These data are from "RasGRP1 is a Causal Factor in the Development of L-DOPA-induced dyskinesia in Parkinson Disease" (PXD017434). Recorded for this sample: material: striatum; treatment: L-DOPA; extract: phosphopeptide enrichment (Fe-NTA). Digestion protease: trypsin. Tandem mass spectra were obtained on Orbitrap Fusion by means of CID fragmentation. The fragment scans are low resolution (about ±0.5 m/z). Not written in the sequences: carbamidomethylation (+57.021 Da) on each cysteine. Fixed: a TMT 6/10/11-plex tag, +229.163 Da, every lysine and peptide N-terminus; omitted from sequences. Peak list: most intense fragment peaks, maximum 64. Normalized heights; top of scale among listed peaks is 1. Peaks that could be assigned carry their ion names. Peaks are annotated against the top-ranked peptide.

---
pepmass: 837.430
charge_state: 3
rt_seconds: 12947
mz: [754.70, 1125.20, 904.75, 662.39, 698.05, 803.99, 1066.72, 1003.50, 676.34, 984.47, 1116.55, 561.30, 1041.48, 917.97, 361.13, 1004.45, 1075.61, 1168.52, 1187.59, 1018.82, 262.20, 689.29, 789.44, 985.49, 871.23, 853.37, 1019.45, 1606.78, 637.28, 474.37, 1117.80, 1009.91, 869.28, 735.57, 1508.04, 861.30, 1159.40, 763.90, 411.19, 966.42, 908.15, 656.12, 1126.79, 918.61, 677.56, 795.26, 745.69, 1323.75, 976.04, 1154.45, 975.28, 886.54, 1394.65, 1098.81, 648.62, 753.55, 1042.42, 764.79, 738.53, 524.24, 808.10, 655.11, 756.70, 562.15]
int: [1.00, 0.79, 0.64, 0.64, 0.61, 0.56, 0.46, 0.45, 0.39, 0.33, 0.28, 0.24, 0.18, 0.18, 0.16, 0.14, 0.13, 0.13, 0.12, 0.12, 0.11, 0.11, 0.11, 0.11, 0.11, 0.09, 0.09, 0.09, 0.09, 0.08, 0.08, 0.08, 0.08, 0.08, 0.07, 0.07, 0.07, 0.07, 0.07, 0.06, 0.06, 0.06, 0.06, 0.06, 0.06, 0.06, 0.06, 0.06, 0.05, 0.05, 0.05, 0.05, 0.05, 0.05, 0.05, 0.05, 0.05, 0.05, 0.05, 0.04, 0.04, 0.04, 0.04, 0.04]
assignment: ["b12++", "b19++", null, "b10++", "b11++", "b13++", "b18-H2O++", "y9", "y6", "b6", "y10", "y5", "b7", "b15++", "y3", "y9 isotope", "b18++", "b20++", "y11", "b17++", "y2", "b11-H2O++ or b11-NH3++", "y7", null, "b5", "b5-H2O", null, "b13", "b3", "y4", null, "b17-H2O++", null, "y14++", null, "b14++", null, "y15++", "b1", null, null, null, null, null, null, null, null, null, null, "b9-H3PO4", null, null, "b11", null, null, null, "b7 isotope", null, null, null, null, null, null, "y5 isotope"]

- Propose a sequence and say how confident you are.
  T[Phospho]PESFLGPNAALVDLDSLVSR
Posterior probability: 0.95

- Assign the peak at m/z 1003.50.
  At m/z 1003.50: y9, corresponding to the last 9 residues (VDLDSLVSR), charge 1+.

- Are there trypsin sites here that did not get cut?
  No missed sites.

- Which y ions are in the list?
  y2, y3, y4, y5, y6, y7, y9, y10, y11, y14 and y15.